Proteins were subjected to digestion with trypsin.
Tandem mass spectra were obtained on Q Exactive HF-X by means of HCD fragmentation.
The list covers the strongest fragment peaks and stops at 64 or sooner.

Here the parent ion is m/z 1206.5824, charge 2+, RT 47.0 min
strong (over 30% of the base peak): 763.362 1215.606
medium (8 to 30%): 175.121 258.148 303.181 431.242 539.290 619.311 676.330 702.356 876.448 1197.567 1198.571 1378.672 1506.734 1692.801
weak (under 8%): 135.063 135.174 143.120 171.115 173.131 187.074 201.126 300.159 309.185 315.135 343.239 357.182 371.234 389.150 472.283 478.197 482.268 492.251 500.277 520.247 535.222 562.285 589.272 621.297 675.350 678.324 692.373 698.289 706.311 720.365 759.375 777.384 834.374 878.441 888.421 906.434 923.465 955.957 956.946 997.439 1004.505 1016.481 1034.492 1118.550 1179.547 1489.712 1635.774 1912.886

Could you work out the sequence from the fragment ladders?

Neutral precursor mass: 2411.150 Da, from m/z 1206.5824 at charge 2+.

Series: y; read from: C-terminus; start: water plus a proton (19.018):
y1 175.121: +156.103 = R
y2 303.181: +128.060 = Q
y3 431.242: +128.061 = Q
y4 562.285: +131.043 = M
y5 619.311: +57.026 = G
y6 676.330: +57.019 = G
y7 763.362: +87.032 = S
y8 876.448: +113.086 = L/I
y9 1004.505: +128.057 = Q
y10 1118.550: +114.045 = N
y11 1215.606: +97.056 = P
y12 1378.672: +163.066 = Y
y13 1506.734: +128.062 = Q
y14 1635.774: +129.040 = E
y15 1692.801: +57.027 = G
y17 1912.886: +220.085 = a mass that would fit G + Y
Intact peptide (MH+) less the final y ion: 499.27 = an unresolved gap

b series from the N-terminal end, starting value H+ (1.007):
b2 201.126: +200.119 = a mass that would fit L/I + S, or T + V
b3 258.148: +57.022 = G
b4 371.234: +113.086 = L/I
b5 500.277: +129.043 = E
b7 720.365: +220.088 = a mass that would fit G + Y
b8 777.384: +57.019 = G
b9 906.434: +129.050 = E
b10 1034.492: +128.058 = Q

What the steps support is (200.119 Da)GLE(220.088 Da)GEQYPNQLSGGMQQR; they leave the rest open. Leu and Ile weigh the same, so both are written L.

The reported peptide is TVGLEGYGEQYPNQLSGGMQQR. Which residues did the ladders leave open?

200.119: TV, 200.116 by calculation
220.088: GY, 220.085 by calculation
Its calculated mass is 2411.118 Da, and the precursor gives 2411.150.

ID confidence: secure, 99%
Peaks accounted for: 143.120 [int(GL-CO)] | 171.115 [int(GL)] | 173.131 [a(2)+] | 175.121 [y(1)+] | 187.074 [int(EG)] | 201.126 [b(2)+] | 258.148 [b(3)+] | 300.159 [int(GLE)] | 303.181 [y(2)+] | 315.135 [int(GEQ)] | 343.239 [a(4)+] | 357.182 [int(GLEG)] | 371.234 [b(4)+] | 431.242 [y(3)+] | 472.283 [a(5)+] | 478.197 [int(YGEQ)] | 482.268 [b(5)-H2O+] | 500.277 [b(5)+] | 539.290 [b(6)-H2O+] | 562.285 [y(4)+] | 619.311 [y(5)+] | 676.330 [y(6)+] | 692.373 [a(7)+] | 702.356 [b(7)-H2O+] | 720.365 [b(7)+] | 759.375 [b(8)-H2O+] | 763.362 [y(7)+] | 777.384 [b(8)+] | 876.448 [y(8)+] | 878.441 [a(9)+] | 888.421 [b(9)-H2O+] | 906.434 [b(9)+] | 956.946 [y(17)++] | 1004.505 [y(9)+] | 1016.481 [b(10)-H2O+] | 1034.492 [b(10)+] | 1118.550 [y(10)+] | 1179.547 [b(11)-H2O+] | 1197.567 [p-H2O++] | 1198.571 [y(11)-NH3+] | 1215.606 [y(11)+] | 1378.672 [y(12)+] | 1489.712 [y(13)-NH3+] | 1506.734 [y(13)+] | 1635.774 [y(14)+] | 1692.801 [y(15)+] | 1912.886 [y(17)+]